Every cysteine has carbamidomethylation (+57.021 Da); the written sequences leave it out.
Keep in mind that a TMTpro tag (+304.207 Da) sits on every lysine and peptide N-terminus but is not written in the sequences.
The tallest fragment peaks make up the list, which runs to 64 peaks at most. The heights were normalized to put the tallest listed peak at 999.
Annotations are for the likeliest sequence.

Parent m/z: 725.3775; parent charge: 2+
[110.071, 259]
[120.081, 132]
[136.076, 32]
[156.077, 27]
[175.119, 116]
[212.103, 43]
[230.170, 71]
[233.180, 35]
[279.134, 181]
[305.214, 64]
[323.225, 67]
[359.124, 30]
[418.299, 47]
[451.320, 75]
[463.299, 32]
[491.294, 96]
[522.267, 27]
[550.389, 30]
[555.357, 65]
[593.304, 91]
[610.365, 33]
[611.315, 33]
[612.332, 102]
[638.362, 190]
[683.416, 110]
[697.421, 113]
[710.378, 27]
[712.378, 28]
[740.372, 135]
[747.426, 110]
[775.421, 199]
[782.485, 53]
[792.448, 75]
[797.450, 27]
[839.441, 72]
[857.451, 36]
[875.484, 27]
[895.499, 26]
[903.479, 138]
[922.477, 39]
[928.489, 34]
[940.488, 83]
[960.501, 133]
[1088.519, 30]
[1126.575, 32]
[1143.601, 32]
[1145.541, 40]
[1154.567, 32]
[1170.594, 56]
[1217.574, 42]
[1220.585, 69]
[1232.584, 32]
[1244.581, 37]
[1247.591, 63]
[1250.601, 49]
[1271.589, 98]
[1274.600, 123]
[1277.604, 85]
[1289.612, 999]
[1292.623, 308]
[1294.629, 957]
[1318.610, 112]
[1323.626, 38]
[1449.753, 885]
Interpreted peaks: y1 +R = 175.119; y5 = 611.315; y6 +V = 710.378; y7 +F = 857.451; y8 +A = 928.489; y9 +C = 1088.519; b2 +GC = 522.267; b3 +A = 593.304; b4 +F = 740.372; b5 +V = 839.441; b6 +T = 940.488; b6-H2O = 922.477; a4 = 712.378; parent = 1449.753; immonium F = 120.081; cleaved tag = 305.214
Interpretation: GCAFVTFSTR
Confidence: 90%
Elemental formula: C58[13C]7H101N15[15N]2O18S | Theoretical neutral mass: 1448.7407 Da | Error: -0.2 ppm | Share of listed intensity explained: 25% | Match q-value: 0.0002

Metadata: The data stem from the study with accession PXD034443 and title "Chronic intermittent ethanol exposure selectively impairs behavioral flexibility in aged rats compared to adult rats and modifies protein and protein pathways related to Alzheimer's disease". The specimen is from Rattus norvegicus. The proteins underwent trypsin digestion. Instrument: Q Exactive HF.